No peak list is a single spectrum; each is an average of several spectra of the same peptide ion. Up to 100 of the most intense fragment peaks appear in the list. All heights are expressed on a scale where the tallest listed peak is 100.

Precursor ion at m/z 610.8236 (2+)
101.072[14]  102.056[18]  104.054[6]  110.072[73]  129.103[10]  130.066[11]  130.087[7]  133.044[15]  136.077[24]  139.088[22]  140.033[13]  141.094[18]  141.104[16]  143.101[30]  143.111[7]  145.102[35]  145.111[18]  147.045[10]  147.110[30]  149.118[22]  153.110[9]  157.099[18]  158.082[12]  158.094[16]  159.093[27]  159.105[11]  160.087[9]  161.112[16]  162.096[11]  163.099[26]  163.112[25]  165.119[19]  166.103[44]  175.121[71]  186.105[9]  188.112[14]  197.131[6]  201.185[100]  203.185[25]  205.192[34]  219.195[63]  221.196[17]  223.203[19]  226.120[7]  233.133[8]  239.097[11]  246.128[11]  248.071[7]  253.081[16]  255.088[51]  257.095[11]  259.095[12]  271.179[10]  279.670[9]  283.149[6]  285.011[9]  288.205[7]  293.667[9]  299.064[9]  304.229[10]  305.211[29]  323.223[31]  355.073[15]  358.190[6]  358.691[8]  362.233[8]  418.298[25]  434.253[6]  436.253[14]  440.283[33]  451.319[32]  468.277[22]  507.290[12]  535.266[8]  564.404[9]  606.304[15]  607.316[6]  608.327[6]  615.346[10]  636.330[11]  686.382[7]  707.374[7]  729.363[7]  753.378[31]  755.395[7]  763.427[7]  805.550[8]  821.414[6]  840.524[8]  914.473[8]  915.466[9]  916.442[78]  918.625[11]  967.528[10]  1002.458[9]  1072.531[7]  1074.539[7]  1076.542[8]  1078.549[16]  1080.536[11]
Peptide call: [+304.2054]-YFASC[+57.0215]IR
Match confidence: 99%
Chemical formula: C48[13C]7H85N14[15N]O14S
Theoretical neutral mass: 1219.6326 Da
Protein: Aldehyde dehydrogenase B (aldB, P37685)
Location: 133-139
Taxon: Escherichia coli
Peak labels:
| m/z | ion |
|---|---|
| 175.121 | y1 |
| 440.283 | a1 |
| 753.378 | y6 |
| 305.211 | whole tag |
| 136.077 | imm Y |
| 468.277 | b1 |
| 158.094 | y1-NH3 |
| 606.304 | y5 |
| 133.044 | imm C(cam) |
| 615.346 | b2 |
| 271.179 | y2-NH3 |
| 535.266 | y4 |
| 686.382 | b3 |
| 288.205 | y2 |
| 607.316 | y5 13C |

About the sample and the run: Source species: Escherichia coli. Fragmented by HCD.